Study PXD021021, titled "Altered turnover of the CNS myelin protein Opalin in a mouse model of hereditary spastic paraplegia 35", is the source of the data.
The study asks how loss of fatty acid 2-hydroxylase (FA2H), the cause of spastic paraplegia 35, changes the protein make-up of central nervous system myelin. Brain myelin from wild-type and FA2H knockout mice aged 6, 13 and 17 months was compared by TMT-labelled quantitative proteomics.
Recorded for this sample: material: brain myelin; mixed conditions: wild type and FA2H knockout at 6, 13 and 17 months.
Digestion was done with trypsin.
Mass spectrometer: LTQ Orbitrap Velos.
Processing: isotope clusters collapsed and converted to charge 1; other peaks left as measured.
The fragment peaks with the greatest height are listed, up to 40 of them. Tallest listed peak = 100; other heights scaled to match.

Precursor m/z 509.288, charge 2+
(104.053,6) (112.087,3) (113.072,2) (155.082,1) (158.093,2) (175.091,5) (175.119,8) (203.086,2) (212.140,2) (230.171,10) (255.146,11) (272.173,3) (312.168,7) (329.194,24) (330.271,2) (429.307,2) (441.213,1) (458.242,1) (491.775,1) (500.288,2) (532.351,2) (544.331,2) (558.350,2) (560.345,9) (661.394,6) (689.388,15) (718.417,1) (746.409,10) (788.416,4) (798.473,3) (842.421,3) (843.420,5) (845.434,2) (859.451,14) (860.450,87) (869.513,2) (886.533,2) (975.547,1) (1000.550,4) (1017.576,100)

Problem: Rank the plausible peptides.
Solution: MAK(+229.16)EGPR (99%)

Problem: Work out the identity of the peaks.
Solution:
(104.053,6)[imm. M] (112.087,3)[imm. R-NH3] (113.072,2)[?] (155.082,1)[?] (158.093,2)[y1-NH3] (175.091,5)[a2] (175.119,8)[y1] (203.086,2)[b2] (212.140,2)[?] (230.171,10)[intact tag] (255.146,11)[y2-NH3] (272.173,3)[y2] (312.168,7)[y3-NH3] (329.194,24)[y3] (330.271,2)[?] (429.307,2)[?] (441.213,1)[y4-NH3] (458.242,1)[y4] (491.775,1)[?] (500.288,2)[prec-H2O²⁺] (532.351,2)[a3] (544.331,2)[K(+229.16)EG internal] (558.350,2)[AK(+229.16)E internal] (560.345,9)[b3] (661.394,6)[a4] (689.388,15)[b4] (718.417,1)[a5] (746.409,10)[b5] (788.416,4)[?] (798.473,3)[y5-NH3] (842.421,3)[?] (843.420,5)[?] (845.434,2)[?] (859.451,14)[?] (860.450,87)[?] (869.513,2)[y6-NH3] (886.533,2)[y6] (975.547,1)[?] (1000.550,4)[?] (1017.576,100)[prec]

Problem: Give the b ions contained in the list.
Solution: b2, b3, b4 and b5.

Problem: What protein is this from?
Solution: Myelin-associated oligodendrocyte basic protein (Mobp, Q9D2P8), residues 5 to 11.

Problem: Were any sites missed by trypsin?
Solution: 1 missed: after K3.

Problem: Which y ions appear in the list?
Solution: y1, y2, y3, y4 and y6.